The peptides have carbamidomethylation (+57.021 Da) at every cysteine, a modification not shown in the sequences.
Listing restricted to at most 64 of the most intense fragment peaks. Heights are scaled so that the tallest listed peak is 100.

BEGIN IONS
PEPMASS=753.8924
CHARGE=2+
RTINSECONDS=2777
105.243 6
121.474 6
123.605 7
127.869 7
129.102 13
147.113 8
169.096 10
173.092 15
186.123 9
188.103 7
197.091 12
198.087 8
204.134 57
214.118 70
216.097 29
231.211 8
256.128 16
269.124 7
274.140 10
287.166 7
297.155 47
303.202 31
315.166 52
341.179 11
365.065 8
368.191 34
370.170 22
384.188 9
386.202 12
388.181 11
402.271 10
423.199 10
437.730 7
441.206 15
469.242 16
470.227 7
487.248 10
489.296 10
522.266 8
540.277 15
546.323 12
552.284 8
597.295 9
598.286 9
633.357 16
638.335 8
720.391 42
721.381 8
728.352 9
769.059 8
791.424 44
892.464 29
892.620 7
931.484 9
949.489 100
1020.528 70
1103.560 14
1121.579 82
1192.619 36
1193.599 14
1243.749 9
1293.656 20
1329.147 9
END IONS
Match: VNTATAGTASSGSVVGK (prob. 99%)
Modifications: none | Chemical formula: C61H107N19O25 | Calculated mass: 1505.7686 Da | Precursor error: +1.1 ppm | Share of listed intensity explained: 84% | Bond coverage: 15 of 16 | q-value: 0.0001
Fragment annotation:
129.102  y(1)-H2O
147.113  y(1)
173.092  TA internal
186.123  a(2)
188.103  NT-CO internal
197.091  b(2)-NH3
198.087  NT-H2O internal
204.134  y(2)
214.118  b(2)
216.097  NT internal
256.128  TAT-H2O internal
274.140  TAT internal
287.166  a(3)
297.155  b(3)-H2O
303.202  y(3)
315.166  b(3)
368.191  b(4)-H2O
386.202  b(4)
388.181  NTAT internal
402.271  y(4)
437.730  y(10)-H2O++
469.242  b(5)-H2O
470.227  b(5)-NH3
487.248  b(5)
489.296  y(5)
540.277  b(6)-H2O
546.323  y(6)
552.284  y(13)-H2O++
597.295  b(7)-H2O
598.286  b(7)-NH3
633.357  y(7)
638.335  y(15)-H2O++
720.391  y(8)
791.424  y(9)
892.464  y(10)
931.484  y(11)-H2O
949.489  y(11)
1020.528  y(12)
1103.560  y(13)-H2O
1121.579  y(13)
1192.619  y(14)
1293.656  y(15)

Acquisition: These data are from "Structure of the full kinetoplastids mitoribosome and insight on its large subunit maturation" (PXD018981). The study covers Leishmania tarentolae and Trypanosoma cruzi cruzi. Digestion of the proteins employed trypsin. Note that the instrument was Q Exactive.